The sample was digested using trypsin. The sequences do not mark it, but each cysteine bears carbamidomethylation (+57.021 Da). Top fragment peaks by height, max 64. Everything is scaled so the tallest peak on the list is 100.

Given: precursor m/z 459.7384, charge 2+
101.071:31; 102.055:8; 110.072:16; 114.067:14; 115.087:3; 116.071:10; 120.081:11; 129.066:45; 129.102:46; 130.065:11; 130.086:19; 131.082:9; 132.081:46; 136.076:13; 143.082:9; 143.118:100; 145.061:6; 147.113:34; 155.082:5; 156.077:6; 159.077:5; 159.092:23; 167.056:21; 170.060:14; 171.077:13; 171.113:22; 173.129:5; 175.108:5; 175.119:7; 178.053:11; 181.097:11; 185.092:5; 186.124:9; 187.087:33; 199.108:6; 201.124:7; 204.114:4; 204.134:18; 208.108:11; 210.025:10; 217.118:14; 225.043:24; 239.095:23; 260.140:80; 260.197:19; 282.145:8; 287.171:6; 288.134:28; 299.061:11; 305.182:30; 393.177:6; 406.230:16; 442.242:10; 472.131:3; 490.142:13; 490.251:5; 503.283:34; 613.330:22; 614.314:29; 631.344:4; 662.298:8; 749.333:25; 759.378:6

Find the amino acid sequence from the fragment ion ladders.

From precursor m/z 459.7384 and charge 2+, the neutral mass comes to 917.462 Da.

We read the y series from the C-terminus, starting from water plus a proton (19.018):
y1 147.113: +128.095 = K
y2 204.134: +57.021 = G
y3 305.182: +101.048 = T
y4 406.230: +101.048 = T
y5 503.283: +97.053 = P
y6 631.344: +128.061 = Q
Taking the last y ion from MH+ leaves 287.13 = tentatively M + R, or T + W, order unknown

That gives <287.13>QPTTGK; these steps do not settle the rest.

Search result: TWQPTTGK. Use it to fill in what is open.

- TW: calculated 287.127, observed 287.13
The peptide's calculated mass is 917.461 Da.

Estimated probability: 99%
Peaks accounted for:
  147.113 y1
  204.134 y2
  305.182 y3
  406.230 y4
  503.283 y5
  631.344 y6
  288.134 b2
  129.102 y1-H2O
  130.086 y1-NH3
  186.124 y2-H2O
  287.171 y3-H2O
  613.330 y6-H2O
  614.314 y6-NH3
  260.140 a2
  101.071 imm. Q
  159.092 imm. W